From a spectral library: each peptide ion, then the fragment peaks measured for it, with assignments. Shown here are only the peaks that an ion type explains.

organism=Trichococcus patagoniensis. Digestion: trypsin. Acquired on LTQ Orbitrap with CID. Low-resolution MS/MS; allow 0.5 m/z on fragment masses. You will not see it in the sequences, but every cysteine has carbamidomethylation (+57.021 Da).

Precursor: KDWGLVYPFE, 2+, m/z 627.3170
392.06 ... 54 y3;
537.14 ... 6 y4-H2O;
555.13 ... 100 y4;
600.17 ... 42 b5;
618.07 ... 34 precursor-H2O++;
654.16 ... 22 y5;
862.33 ... 54 b7;
1106.42 ... 11 b9
Chance of being right: 99%

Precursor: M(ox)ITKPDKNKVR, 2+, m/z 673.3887
361.98 ... 16 b3;
492.83 ... 9 y8++;
543.25 ... 29 y9++;
644.37 ... 49 y5;
664.22 ... 48 precursor-H2O++;
702.24 ... 18 b6;
856.47 ... 100 y7;
857.52 ... 12 y7 isotope;
1085.51 ... 30 y9
Chance of being right: 99%

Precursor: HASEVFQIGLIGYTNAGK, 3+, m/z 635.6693
389.20 ... 8 y4;
412.27 ... 8 y8++;
490.13 ... 7 y5;
541.81 ... 43 b10++;
598.19 ... 100 b11++;
626.55 ... 43 b12++;
653.28 ... 20 y6;
654.34 ... 7 y6 isotope;
692.22 ... 11 y7-H2O;
710.12 ... 83 y7;
710.95 ... 10 y7 isotope;
758.99 ... 17 b14++;
823.43 ... 10 y8;
851.27 ... 10 b16++;
880.04 ... 13 b17++;
1082.48 ... 25 b10;
1083.58 ... 6 b10 isotope
Chance of being right: 99%

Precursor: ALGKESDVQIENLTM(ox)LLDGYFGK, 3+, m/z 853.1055
571.23 ... 17 y5;
580.94 ... 44 y10++;
699.66 ... 30 b13++;
799.23 ... 13 y7;
823.74 ... 47 b15++;
927.46 ... 12 b17-H2O++;
936.63 ... 62 b17++;
993.89 ... 76 b18++;
1041.36 ... 9 b10 or y9-H2O;
1042.50 ... 11 y9-NH3;
1059.27 ... 7 y9;
1094.85 ... 29 y19++;
1103.80 ... 100 b20++;
1168.59 ... 29 b21-H2O++;
1170.58 ... 20 b11;
1177.43 ... 100 b21++
Chance of being right: 99%